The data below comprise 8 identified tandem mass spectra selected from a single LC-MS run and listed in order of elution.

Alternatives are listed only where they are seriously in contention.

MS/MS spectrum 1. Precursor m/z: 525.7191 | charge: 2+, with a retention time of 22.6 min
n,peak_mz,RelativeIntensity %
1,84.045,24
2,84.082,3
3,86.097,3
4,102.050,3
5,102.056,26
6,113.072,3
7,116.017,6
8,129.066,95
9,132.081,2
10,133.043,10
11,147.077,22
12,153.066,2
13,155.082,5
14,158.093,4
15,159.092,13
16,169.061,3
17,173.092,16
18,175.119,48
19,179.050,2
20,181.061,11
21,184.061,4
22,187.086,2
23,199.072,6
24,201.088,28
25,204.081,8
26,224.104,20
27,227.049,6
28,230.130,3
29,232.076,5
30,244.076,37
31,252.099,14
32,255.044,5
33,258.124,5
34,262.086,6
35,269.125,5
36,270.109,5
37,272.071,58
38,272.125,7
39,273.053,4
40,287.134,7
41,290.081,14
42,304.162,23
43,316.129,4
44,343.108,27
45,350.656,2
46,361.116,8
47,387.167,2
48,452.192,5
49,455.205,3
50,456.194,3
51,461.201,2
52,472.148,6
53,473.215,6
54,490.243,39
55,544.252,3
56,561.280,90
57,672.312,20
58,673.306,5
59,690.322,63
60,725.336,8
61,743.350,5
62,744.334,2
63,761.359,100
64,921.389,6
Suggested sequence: EC(cam)AEAWER
Conf.: almost certain, 99%
Precursor error: +0.0 ppm; Bond coverage: 7 of 7
Annotated peaks:
y6	761.359
y4	561.280
y5	690.322
b2-H2O	272.071
y1	175.119
y3	490.243
int AE	201.088
b3-H2O	343.108
a1	102.056
imm E-H2O	84.045
y2	304.162
y5-H2O	672.312
int AE-CO	173.092
b2	290.081
imm W	159.092
imm C(cam)	133.043
b3	361.116
int C(cam)A-CO	204.081
y2-NH3	287.134
int AEA	272.125
y7	921.389
y3-NH3	473.215
b4-H2O	472.148
a2	262.086
y7-H2O(2+)	452.192
int C(cam)A	232.076
int AW	258.124
y6-H2O	743.350
int WE	316.129
y1-NH3	158.093
int AW-CO	230.130
y4-NH3	544.252
y6-NH3	744.334
int EAW	387.167
y7(2+)	461.201

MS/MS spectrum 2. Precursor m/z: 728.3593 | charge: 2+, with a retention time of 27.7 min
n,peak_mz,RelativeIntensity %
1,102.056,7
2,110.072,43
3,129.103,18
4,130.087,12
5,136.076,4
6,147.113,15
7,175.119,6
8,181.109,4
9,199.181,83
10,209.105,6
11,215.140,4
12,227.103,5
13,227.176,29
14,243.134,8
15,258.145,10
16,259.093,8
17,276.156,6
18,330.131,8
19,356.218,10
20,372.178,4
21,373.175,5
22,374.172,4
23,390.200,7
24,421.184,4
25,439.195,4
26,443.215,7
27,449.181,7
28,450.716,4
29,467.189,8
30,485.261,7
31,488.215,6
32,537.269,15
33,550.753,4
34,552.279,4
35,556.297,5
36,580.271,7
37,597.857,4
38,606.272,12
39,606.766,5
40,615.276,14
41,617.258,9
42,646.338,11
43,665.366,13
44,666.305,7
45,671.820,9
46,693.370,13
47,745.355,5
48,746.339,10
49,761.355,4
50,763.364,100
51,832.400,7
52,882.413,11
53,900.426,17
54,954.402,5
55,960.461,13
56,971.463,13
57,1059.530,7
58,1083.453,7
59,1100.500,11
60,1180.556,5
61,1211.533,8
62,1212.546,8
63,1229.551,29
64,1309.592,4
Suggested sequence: LIEEAHPEFNEK
Conf.: almost certain, 99%
Precursor error: -0.1 ppm; Bond coverage: 11 of 11
Annotated peaks:
y6	763.364
a2	199.181
imm H	110.072
b2	227.176
y10	1229.551
y1-H2O	129.103
y7	900.426
y4	537.269
y1	147.113
y10(2+)	615.276
b6	693.370
y8	971.463
a6	665.366
y1-NH3	130.087
y10-H2O(2+)	606.272
y7-H2O	882.413
y9	1100.500
y2-H2O	258.145
y6-NH3	746.339
b3	356.218
y11(2+)	671.820
int PEFNE	617.258
int EEA	330.131
int IE	243.134
y10-H2O+i	1212.546
y10-H2O	1211.533
int EEAH	467.189
int EE	259.093
b4	485.261
y3	390.200
int IEEA	443.215
y5	666.305
imm E	102.056
y2	276.156
int AH	209.105
int PEFN	488.215
y6-H2O	745.355
y10-NH3(2+)	606.766
b10	1180.556
b5	556.297
int PE	227.103
y3-NH3	373.175
int AH-CO	181.109
y9(2+)	550.753
b11	1309.592
int PEF	374.172
y7(2+)	450.716
int IEE	372.178
int IE-CO	215.140

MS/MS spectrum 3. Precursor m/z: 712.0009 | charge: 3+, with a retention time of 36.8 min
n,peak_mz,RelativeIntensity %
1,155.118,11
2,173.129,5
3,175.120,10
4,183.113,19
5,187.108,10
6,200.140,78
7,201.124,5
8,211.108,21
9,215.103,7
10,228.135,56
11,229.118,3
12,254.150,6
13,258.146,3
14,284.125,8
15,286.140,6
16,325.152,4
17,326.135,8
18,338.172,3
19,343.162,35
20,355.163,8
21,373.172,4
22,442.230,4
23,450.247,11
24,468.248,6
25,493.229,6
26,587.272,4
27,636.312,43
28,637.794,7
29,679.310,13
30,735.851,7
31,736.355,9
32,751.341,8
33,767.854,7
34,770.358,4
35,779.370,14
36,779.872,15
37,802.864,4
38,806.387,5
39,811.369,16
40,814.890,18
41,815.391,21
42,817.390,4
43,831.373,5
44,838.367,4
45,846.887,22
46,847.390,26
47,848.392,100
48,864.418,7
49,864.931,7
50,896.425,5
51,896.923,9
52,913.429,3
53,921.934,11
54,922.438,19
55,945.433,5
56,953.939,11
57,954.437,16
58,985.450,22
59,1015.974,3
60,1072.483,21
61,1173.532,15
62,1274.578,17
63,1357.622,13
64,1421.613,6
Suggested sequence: NLDVASIM(ox)TTSHPDGEFQR
Conf.: almost certain, 99%
Precursor error: +0.6 ppm; Bond coverage: 15 of 18
Annotated peaks:
y7	848.392
a2	200.140
b2	228.135
y5	636.312
b3	343.162
y15(2+)+i	847.390
y15(2+)	846.887
y8	985.450
b2-NH3	211.108
y9	1072.483
y15-CH4SO(2+)+i	815.391
y17-CH4SO(2+)+i	922.438
int SI-H2O	183.113
y15-CH4SO(2+)	814.890
y11	1274.578
y14(2+)	811.369
y17(2+)+i	954.437
y14-CH4SO(2+)+i	779.872
y10	1173.532
y14-CH4SO(2+)	779.370
y12-CH4SO	1357.622
y3	450.247
y17-CH4SO(2+)	921.934
y17(2+)	953.939
y1	175.120
int DV-CO	187.108
y16(2+)+i	896.923
y13-CH4SO(2+)+i	736.355
y6	751.341
b3-NH3	326.135
int DV	215.103
y11(2+)	637.794
y13(2+)	767.854
y16-CH4SO(2+)	864.418
y13-CH4SO(2+)	735.851
int DVA	286.140
y12	1421.613
y8(2+)	493.229
int SI	201.124
y16(2+)	896.425
int SI-CO	173.129
y7-NH3	831.373
int DVAS	373.172
y10(2+)	587.272
y15-NH3(2+)	838.367
b3-H2O	325.152
b4	442.230
int LD	229.118
int VAS	258.146

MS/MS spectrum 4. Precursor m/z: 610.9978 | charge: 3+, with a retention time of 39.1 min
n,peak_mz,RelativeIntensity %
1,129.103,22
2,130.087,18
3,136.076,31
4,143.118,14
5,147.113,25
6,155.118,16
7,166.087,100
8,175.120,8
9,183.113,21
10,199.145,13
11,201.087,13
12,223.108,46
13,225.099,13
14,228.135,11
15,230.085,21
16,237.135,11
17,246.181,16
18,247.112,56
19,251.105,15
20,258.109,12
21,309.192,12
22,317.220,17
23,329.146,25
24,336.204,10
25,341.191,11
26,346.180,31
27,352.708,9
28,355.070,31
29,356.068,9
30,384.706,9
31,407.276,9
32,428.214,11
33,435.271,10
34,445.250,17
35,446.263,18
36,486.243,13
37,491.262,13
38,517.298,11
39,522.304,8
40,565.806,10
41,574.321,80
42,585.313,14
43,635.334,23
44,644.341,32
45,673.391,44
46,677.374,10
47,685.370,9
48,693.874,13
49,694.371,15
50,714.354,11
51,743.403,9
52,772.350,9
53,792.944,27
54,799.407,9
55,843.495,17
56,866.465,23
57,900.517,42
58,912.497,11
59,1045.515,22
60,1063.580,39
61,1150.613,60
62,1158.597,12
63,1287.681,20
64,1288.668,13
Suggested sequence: VM(ox)VVVHSYGGLVGAEAVK
Conf.: almost certain, 99%
Precursor error: +0.3 ppm; Bond coverage: 17 of 17
Annotated peaks:
y6	574.321
y12	1150.613
b2	247.112
int SY-CO	223.108
y7	673.391
y10	900.517
y11	1063.580
y13(2+)	644.341
b3	346.180
imm Y	136.076
y16(2+)	792.944
y1	147.113
int GAEA	329.146
y13-H2O(2+)	635.334
y17(2+)	866.465
y1-H2O	129.103
b10	1045.515
b2-CH4SO	183.113
y13	1287.681
y4	446.263
y1-NH3	130.087
y9	843.495
b4	445.250
y3	317.220
y2	246.181
y14(2+)+i	694.371
int SY	251.105
int VV	199.145
y14(2+)	693.874
int HS	225.099
int AE	201.087
int GAE	258.109
b11	1158.597
int VH	237.135
int GGL	228.135
b6(2+)	341.191
y5	517.298
int VVVH	435.271
int VVH	336.204
b7(2+)	384.706
y15(2+)	743.403

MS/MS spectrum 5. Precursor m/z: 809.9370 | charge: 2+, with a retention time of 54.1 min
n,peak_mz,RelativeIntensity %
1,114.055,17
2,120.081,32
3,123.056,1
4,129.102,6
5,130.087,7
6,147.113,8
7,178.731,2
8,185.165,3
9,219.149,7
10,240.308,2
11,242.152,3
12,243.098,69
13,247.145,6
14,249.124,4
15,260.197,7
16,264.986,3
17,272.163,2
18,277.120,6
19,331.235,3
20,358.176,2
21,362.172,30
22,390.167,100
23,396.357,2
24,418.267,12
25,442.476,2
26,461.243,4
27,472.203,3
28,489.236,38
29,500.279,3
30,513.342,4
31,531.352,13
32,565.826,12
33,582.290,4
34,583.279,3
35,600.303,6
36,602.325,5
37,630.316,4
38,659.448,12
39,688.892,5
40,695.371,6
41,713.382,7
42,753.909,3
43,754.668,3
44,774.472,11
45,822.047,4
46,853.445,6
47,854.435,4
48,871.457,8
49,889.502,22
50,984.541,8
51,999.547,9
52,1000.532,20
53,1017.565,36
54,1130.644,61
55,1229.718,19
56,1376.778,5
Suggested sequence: (ac)-AEFVIQDDKLSALK
Conf.: almost certain, 99%
Precursor error: -1.2 ppm; Bond coverage: 13 of 13
Annotated peaks:
b3	390.167
b2	243.098
y10	1130.644
b4	489.236
y9	1017.565
imm F	120.081
a3	362.172
y8	889.502
y9-NH3	1000.532
y11	1229.718
b1	114.055
y5	531.352
y4	418.267
y6	659.448
y10(2+)	565.826
y7	774.472
y9-H2O	999.547
y1	147.113
y1-NH3	130.087
int FV-CO	219.149
y2	260.197
int EF	277.120
int FV	247.145
y1-H2O	129.102
y12	1376.778
y12(2+)	688.892
b5	602.325
int EF-CO	249.124
a4	461.243
y5-H2O	513.342
y9-H2O(2+)	500.279
int IQDD	472.203
int IQ	242.152
y3	331.235
int LSA	272.163

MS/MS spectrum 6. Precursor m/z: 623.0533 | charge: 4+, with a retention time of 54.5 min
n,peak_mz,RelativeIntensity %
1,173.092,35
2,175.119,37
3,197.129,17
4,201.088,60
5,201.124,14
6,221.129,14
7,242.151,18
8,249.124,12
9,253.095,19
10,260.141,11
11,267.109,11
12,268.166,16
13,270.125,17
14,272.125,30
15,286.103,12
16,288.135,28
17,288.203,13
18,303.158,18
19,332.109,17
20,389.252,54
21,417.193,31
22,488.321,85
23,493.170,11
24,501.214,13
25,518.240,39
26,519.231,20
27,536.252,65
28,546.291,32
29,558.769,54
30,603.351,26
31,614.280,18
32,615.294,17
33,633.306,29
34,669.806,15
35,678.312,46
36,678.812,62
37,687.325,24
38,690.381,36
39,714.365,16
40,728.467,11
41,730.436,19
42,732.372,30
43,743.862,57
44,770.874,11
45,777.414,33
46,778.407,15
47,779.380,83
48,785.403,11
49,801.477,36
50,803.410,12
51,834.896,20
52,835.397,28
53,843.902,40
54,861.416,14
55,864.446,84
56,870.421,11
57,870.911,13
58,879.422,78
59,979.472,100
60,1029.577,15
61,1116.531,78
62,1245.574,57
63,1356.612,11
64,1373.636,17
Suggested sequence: WTFTPVAEALQEHDSSSDVTLR
Conf.: almost certain, 99%
Precursor error: -1.2 ppm; Bond coverage: 19 of 21
Annotated peaks:
y9	979.472
y4	488.321
y8	864.446
y14(2+)	779.380
y16(2+)	879.422
y10	1116.531
b4	536.252
y12-NH3(2+)	678.812
int AE	201.088
y13(2+)	743.862
y11	1245.574
y10(2+)	558.769
y3	389.252
y12-H2O(2+)	678.312
y15(2+)	843.902
b4-H2O	518.240
y1	175.119
y6	690.381
int AE-CO	173.092
y7	777.414
b3-H2O	417.193
b6	732.372
int AEA	272.125
b5	633.306
y15-NH3(2+)	835.397
b2	288.135
y5	603.351
y12(2+)	687.325
y15-H2O(2+)	834.896
int HD	253.095
int LQ	242.151
y11-H2O(2+)	614.280
int PV	197.129
b2-H2O	270.125
y12	1373.636
b5-H2O	615.294
b6-H2O	714.365
int PVA	268.166
int TF-CO	221.129
int VT	201.124
y2	288.203
y16-NH3(2+)	870.911
int TF	249.124
b7	803.410
int EH	267.109
b7-H2O	785.403
a2	260.141
y16-H2O(2+)	870.421
y14-NH3(2+)	770.874
y12-NH3	1356.612

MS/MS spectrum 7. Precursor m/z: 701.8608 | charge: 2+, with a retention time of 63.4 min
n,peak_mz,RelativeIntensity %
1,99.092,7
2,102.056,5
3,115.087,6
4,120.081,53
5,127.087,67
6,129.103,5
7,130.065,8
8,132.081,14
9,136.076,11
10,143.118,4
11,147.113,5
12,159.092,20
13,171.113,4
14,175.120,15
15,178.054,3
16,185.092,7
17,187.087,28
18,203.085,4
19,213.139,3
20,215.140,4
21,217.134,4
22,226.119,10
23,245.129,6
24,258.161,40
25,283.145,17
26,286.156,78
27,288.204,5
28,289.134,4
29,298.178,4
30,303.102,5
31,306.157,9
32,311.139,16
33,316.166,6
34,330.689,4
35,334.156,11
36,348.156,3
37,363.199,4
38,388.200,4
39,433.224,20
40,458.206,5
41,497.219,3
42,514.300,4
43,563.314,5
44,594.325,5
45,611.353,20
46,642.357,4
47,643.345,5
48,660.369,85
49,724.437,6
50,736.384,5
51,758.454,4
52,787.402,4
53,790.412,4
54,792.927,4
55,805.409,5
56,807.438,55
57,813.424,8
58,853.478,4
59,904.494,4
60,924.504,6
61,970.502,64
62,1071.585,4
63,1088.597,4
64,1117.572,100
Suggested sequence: VWFYFPSISTR
Conf.: almost certain, 99%
Precursor error: -0.8 ppm; Bond coverage: 7 of 10
Annotated peaks:
y9	1117.572
y6	660.369
b2	286.156
y8	970.502
y7	807.438
imm F	120.081
a2	258.161
b3	433.224
imm W	159.092
int FY-CO	283.145
int FY	311.139
y1	175.120
imm Y	136.076
int WF	334.156
int PS	185.092
int FP	245.129
y6-NH3	643.345
y5	563.314
int FYF	458.206
int FP-CO	217.134
y7-NH3	790.412
y6(2+)	330.689
y6-H2O	642.357
int PSI	298.178
y3	363.199
int WFY	497.219

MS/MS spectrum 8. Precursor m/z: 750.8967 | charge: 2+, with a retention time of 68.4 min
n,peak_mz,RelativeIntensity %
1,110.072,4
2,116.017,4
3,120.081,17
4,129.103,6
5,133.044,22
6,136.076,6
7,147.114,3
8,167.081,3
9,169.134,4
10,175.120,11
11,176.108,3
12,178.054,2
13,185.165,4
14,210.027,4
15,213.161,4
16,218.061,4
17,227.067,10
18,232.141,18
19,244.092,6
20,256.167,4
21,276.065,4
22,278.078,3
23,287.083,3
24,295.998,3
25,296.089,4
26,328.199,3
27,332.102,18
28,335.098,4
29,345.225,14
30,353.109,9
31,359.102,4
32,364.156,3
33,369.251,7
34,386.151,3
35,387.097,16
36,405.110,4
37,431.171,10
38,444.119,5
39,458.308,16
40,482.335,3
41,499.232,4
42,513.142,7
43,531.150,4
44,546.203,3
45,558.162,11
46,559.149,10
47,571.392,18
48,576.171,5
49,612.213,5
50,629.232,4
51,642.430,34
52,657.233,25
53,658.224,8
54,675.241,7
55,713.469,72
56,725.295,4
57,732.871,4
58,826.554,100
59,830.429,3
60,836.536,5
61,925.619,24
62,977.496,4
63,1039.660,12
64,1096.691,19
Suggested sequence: EDC(cam)GNVLAALLLGR
Conf.: almost certain, 99%
Precursor error: +1.5 ppm; Bond coverage: 11 of 13
Annotated peaks:
y8	826.554
y7	713.469
y6	642.430
b6-H2O	657.233
y9	925.619
imm C(cam)	133.044
y11	1096.691
y2	232.141
int C(cam)GN	332.102
y5	571.392
y4	458.308
b3-H2O	387.097
y3	345.225
y10	1039.660
b5-H2O	558.162
y1	175.120
b5-NH3	559.149
b2-H2O	227.067
int C(cam)GNV	431.171
int LAAL	369.251
b6	675.241
b5	576.171
b4-H2O	444.119
int DC(cam)	276.065
int LAA	256.167
int C(cam)G	218.061
int VL-CO	185.165
b3	405.110
int VL	213.161
y3-NH3	328.199

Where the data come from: The specimen is from Fusarium graminearum. The study characterises heat shock-induced stress granule-like structures in the wheat pathogen Fusarium graminearum, using purification followed by RNA-seq and proteomics. Proteins in the stress granule-enriched fraction were compared with whole-cell lysate under heat shock to find putative stress granule components, such as the mRNA export factor FgYra1. The peptides come from proteins digested with trypsin. The instrument used was Q Exactive.